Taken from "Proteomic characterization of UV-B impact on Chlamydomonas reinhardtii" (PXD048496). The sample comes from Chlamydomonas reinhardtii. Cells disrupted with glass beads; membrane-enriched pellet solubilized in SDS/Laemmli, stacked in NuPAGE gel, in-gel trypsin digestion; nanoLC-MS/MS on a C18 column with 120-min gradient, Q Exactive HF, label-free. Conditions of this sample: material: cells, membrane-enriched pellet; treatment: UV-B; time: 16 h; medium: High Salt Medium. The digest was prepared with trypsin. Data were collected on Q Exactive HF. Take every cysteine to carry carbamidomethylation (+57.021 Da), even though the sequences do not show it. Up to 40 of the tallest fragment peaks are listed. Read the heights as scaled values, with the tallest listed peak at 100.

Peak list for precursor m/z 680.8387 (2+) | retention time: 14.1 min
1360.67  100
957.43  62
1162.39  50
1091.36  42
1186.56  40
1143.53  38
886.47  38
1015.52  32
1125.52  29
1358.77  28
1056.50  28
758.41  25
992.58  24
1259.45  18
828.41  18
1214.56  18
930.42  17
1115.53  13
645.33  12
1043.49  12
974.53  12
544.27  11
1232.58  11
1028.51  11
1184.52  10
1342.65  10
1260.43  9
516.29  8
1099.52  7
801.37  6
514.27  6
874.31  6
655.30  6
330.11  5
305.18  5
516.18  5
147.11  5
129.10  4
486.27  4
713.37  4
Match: [Formyl]-ETQGLRDEVSAK (confidence 35%); or ET[Formyl]QGLRDEVSAK (confidence 20%)
The site of the modification is ambiguous.
Observed mass: 1359.663 Da
Fragment matches for the first candidate: 129.10 (y1-H2O); 147.11 (y1); 305.18 (y3); 957.43 (b8); 974.53 (y9); 1028.51 (a9); 1056.50 (b9); 1115.53 (a10); 1125.52 (b10-H2O); 1143.53 (b10); 1186.56 (a11); 1214.56 (b11); 1360.67 (precursor)